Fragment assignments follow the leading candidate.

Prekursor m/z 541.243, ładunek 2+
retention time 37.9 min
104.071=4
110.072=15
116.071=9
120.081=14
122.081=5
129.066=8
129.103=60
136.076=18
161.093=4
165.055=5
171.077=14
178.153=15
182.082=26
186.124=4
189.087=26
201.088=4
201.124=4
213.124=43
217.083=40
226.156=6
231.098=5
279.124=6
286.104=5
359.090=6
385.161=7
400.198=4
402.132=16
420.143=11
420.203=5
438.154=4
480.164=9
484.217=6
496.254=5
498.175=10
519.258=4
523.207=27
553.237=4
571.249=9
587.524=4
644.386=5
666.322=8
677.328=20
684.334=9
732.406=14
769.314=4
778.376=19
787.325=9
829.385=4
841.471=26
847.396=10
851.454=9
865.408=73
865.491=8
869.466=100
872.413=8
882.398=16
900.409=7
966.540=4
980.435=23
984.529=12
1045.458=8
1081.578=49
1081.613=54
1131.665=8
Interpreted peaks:
182.08 y1 +Y
519.26 y4 +HSL
677.33 y6 +GT
778.38 y7 +T
865.41 y8 +S
980.44 y9 +D
217.08 b2 +TD
787.33 b8
900.41 b9 +L
847.40 y8-H2O
286.10 b3-H2O
769.31 b8-H2O
385.16 b8-H2O++
882.40 b9-H2O
189.09 a2
872.41 a9
110.07 imm(H)
136.08 imm(Y)
Putative peptide: TDSTGTHSLY - very high, 99%
Modifications: none
Theoretical neutral mass: 1080.4724 Da
Bond coverage: 7 of 9
Residues whose order the peaks leave open: G5-T6, H7-S8

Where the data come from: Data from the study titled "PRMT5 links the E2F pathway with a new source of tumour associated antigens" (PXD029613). Organism of origin: Homo sapiens. HLA class I complexes immunoprecipitated with W6/32 antibody, eluted with acetic acid, peptides separated on ProSwift RP-1S into two pooled fractions (even/odd), label-free, Orbitrap Fusion Lumos. Sample conditions: strain: HCT116; material: colon cancer cells. No enzymatic digestion preceded the measurement of these peptides. Which instrument? Orbitrap Fusion Lumos.